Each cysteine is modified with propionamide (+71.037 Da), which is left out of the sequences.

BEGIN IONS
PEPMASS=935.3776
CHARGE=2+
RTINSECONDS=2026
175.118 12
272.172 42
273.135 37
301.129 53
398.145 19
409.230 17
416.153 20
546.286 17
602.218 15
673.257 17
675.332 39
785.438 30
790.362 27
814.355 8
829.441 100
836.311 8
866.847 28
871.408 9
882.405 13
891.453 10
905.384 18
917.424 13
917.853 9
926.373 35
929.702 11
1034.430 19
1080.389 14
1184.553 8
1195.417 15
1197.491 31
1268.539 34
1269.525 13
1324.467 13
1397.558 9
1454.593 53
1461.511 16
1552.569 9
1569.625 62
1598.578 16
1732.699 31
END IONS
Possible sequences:
1) HYN[Deamidated]GEAYEDDEHHPR - almost certain
Mods: deamidation on N3; Calculated mass: 1868.7350 Da; Intensity explained: 76%; Source protein: DnaJ homolog subfamily A member 1 (DNAJA1, P31689); Residues: 375-389; Species: Homo sapiens; Residues the ladder does not order: none
Annotated peaks:
175.118 y1
272.172 y2
273.135 a2
301.129 b2
398.145 b3-H2O
409.230 y3
416.153 b3
546.286 y4
602.218 b5
673.257 b6
675.332 y5
790.362 y6
836.311 b7
866.847 y14 2+
905.384 y7
926.373 parent-H2O 2+
1034.430 y8
1080.389 b9
1195.417 b10
1197.491 y9
1268.539 y10
1324.467 b11
1397.558 y11
1454.593 y12
1461.511 b12
1552.569 y13-NH3
1569.625 y13
1598.578 b13
1732.699 y14

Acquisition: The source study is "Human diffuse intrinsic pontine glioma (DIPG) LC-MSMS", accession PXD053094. This one is from Homo sapiens. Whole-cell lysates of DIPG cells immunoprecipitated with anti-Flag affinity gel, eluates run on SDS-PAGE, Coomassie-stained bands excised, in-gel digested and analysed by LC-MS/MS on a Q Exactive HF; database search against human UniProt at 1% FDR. Conditions of this sample: material: anti-Flag immunoprecipitate from whole-cell lysate; extract: Flag affinity pull-down, SDS-PAGE gel bands. Digest: trypsin. Fragmentation: HCD; instrument: Q Exactive HF.